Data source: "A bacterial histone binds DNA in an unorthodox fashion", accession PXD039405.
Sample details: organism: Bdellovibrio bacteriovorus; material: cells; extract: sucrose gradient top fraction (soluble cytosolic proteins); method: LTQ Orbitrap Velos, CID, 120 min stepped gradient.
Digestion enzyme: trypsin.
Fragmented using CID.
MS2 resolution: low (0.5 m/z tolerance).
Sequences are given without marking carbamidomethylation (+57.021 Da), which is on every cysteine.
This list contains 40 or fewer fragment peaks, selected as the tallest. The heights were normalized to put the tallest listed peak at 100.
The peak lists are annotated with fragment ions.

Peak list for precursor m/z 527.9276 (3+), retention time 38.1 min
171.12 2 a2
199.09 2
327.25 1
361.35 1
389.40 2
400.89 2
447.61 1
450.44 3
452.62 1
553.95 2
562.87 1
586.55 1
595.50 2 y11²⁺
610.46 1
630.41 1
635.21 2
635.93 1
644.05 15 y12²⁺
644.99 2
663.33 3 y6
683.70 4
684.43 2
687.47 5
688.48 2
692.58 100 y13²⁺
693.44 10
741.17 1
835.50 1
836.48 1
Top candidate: TPPPTSSNHGMQSLK, 99%
Modifications: none
Formula: C66H108N20O23S
Error: -0.5 ppm
Explained intensity: 71%
Backbone bonds with an ion: 4 of 14
Protein: Transcriptional regulator (B9G79_00555, A0A1Z3N3V0)
Observed mass: 1580.761 Da
Stretches of unproven order: T1-P2, T5-H9, G10-K15